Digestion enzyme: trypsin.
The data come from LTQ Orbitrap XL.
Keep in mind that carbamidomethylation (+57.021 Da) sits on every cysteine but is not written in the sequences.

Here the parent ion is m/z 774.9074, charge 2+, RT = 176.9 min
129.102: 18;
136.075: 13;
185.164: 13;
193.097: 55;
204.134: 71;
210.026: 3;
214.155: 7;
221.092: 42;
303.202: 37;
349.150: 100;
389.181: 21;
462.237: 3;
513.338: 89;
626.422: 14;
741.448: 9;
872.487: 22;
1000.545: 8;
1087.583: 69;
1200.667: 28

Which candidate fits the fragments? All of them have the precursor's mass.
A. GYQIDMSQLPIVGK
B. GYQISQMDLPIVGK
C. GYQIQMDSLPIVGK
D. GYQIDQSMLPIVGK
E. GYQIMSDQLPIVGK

Choose B, GYQISQMDLPIVGK. b and y ions that find a matching peak: 9 for A, 12 for B, 9 for C, 9 for D and 9 for E.

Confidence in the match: near certain
Ion assignments:
* 129.102 = y1-H2O
* 136.075 = imm. Y
* 193.097 = a2
* 204.134 = y2
* 221.092 = b2
* 303.202 = y3
* 349.150 = b3
* 462.237 = b4
* 513.338 = y5
* 626.422 = y6
* 741.448 = y7
* 872.487 = y8
* 1000.545 = y9
* 1087.583 = y10
* 1200.667 = y11